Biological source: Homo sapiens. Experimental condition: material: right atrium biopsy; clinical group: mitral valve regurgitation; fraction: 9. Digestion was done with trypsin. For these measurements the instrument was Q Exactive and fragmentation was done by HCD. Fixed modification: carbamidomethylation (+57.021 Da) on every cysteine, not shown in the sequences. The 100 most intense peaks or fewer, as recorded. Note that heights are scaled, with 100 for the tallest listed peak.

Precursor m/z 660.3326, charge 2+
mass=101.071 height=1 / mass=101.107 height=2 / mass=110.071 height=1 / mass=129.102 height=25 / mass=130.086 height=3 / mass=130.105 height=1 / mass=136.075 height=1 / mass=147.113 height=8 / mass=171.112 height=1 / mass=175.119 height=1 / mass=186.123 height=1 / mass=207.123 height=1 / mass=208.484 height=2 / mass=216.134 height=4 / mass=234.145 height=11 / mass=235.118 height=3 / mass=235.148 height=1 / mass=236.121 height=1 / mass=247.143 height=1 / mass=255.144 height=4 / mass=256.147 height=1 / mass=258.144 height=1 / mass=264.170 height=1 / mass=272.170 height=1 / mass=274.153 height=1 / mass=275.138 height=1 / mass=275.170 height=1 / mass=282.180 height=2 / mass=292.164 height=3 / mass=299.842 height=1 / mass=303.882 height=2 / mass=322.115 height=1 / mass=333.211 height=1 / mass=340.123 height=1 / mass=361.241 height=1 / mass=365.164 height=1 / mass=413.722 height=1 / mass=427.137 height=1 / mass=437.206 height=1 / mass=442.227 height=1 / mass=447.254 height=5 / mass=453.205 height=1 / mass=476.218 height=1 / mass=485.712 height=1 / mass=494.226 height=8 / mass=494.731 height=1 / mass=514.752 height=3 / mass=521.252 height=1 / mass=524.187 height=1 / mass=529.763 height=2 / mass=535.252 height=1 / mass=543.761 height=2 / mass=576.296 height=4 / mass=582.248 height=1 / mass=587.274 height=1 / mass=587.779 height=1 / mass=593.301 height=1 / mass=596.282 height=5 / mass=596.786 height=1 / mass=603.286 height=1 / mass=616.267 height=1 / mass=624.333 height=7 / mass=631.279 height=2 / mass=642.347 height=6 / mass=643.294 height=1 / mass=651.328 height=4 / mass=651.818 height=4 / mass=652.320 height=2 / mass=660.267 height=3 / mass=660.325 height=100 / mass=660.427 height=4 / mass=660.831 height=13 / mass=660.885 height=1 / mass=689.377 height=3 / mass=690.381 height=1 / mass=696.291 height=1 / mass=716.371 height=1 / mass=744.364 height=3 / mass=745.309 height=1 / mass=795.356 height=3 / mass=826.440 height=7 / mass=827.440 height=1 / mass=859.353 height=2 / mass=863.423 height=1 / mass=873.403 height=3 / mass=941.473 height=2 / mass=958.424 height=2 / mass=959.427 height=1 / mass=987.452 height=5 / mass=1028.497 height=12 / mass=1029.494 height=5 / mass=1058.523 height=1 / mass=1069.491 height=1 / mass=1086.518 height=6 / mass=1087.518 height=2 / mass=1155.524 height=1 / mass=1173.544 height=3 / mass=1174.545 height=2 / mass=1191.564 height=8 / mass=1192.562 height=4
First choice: KYSDHLENVSK
Estimated probability: 99%
Precursor error: -0.8 ppm; Protein: Tripartite motif-containing protein 55 (TRIM55, Q9BYV6); Location: 250-260; Taxon: Homo sapiens; Measured neutral mass: 1318.651 Da
Ion assignments:
a1: 101.107
imm H: 110.071
y1-18: 129.102
y1-17: 130.086
y1-18 13C: 130.105
imm Y: 136.075
y1: 147.113
y2-18: 216.134
y2: 234.145
y2 13C: 235.148
a2: 264.170
b2-18: 274.153
b2-17: 275.138
b2: 292.164
internal-SDH-18: 322.115
y3: 333.211
internal-SDH: 340.123
y7(2+): 413.722
b7(2+): 437.206
y4: 447.254
internal-SDHL: 453.205
b4-18: 476.218
b8-17(2+): 485.712
b4: 494.226
y9(2+): 514.752
b9-17(2+): 535.252
b9(2+): 543.761
y5: 576.296
b10(2+): 587.274
b10(2+) 13C: 587.779
y10(2+): 596.282
y10(2+) 13C: 596.786
a5: 603.286
b5: 631.279
prec-18(2+): 651.328
prec-17(2+): 651.818
prec-17(2+) 13C: 652.320
prec(2+): 660.325
prec(2+) 13C: 660.831
y6: 689.377
y6 13C: 690.381
a6: 716.371
b6: 744.364
y7: 826.440
y7 13C: 827.440
b7: 873.403
y8: 941.473
b8: 987.452
y9: 1028.497
y9 13C: 1029.494
a9: 1058.523
b9-17: 1069.491
b9: 1086.518
b9 13C: 1087.518
b10-18: 1155.524
b10: 1173.544
b10 13C: 1174.545
y10: 1191.564
y10 13C: 1192.562